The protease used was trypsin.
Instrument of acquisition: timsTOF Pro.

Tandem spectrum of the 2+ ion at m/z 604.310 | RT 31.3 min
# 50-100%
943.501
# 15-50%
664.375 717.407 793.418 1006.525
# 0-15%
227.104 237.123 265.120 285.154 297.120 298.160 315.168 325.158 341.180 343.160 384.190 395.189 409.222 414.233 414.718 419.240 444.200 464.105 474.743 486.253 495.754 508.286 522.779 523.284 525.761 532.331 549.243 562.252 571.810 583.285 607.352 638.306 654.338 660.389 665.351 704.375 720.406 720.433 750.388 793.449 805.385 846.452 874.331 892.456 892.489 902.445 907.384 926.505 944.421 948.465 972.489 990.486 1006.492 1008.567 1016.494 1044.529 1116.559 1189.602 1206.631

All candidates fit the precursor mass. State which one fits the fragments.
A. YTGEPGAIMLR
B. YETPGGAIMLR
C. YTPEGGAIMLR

C, peptide YTPEGGAIMLR. Match counts for b and y ions: 6 for A, 5 for B and 8 for C.

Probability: 0.99
Matched peaks:
  419.240 y3
  532.331 y4
  660.389 y6
  717.407 y7
  846.452 y8
  943.501 y9
  522.779 y10++
  265.120 b2
  414.718 y8-H2O++
  237.123 a2
  227.104 int PE
Probable second peptide in the scan: TVNVEGVVAYR (2+, m/z 603.82): b3 315.168, y3 409.222, b4 414.233, y4 508.286, y6 664.375, y7 793.418, y8 892.489